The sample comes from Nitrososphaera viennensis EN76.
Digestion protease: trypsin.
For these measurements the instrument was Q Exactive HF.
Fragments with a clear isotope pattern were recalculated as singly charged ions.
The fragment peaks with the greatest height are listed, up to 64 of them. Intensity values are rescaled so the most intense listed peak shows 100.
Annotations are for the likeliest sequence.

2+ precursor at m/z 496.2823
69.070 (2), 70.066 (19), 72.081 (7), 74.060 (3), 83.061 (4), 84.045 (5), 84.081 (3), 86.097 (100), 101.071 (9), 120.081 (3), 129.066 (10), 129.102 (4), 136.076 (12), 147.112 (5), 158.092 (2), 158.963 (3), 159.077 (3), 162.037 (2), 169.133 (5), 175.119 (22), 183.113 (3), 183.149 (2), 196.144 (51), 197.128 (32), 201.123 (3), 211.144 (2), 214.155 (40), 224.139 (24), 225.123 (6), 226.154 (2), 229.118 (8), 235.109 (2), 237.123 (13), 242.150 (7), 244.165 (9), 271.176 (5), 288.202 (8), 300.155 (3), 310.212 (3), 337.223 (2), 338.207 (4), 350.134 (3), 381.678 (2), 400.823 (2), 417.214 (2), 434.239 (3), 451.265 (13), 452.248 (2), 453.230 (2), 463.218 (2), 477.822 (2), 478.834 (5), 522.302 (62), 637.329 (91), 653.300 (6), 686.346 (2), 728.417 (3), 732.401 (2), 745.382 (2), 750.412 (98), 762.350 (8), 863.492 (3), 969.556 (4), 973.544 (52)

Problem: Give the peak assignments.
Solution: 86.097: imm L/I, 750.412: y6, 637.329: y5, 522.302: y4, 214.155: a2, 224.139: b2-H2O, 175.119: y1, 451.265: y3, 136.076: imm Y, 101.071: a1, 288.202: y2, 229.118: int. ID, 242.150: b2, 225.123: b2-NH3, 84.045: imm Q-NH3, 271.176: y2-NH3, 338.207: b3-NH3, 863.492: y7, 201.123: int. ID-CO, 434.239: y3-NH3, 300.155: int. IDA, 350.134: int. DAY, 686.346: b6-H2O, 337.223: b3-H2O, 452.248: b4-H2O, 453.230: b4-NH3, 463.218: int. IDAY, 235.109: int. AY, 732.401: y6-H2O, 158.092: y1-NH3

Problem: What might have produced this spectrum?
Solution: QIIDAYLR (99%)